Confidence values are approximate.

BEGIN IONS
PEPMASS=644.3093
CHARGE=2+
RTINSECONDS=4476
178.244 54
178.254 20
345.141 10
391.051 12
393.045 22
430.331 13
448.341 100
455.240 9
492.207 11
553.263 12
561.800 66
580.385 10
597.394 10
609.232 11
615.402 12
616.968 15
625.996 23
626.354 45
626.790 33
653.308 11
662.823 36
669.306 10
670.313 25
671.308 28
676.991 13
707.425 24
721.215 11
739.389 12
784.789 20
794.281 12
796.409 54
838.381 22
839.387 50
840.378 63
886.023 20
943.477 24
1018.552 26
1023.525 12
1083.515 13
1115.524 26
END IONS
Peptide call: ATGDFGGNLHIW (prob. 99%)
Formula: C59H82N16O17; Monoisotopic mass: 1286.6044 Da; Error: -0.3 ppm; Explained intensity: 16%; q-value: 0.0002; Protein: Dynein axonemal assembly factor 10 (DNAAF10, Q96MX6); Observed mass: 1286.604 Da
Annotated peaks:
796.409 y7
1115.524 y10
943.477 y8
1083.515 b11
739.389 y6
492.207 b5
345.141 b4
455.240 y3

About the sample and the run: The sample was obtained from Homo sapiens. HLA class I immunoaffinity purification with pan-HLA antibody W6/32 from CD34-enriched progenitor cells; peptides separated on 25 cm PepMap nano-LC column, 90 min gradient, Orbitrap Fusion Lumos, data-dependent top-speed CID, m/z 400–650. These peptides were analyzed without prior protease digestion. MS/MS fragmentation: CID.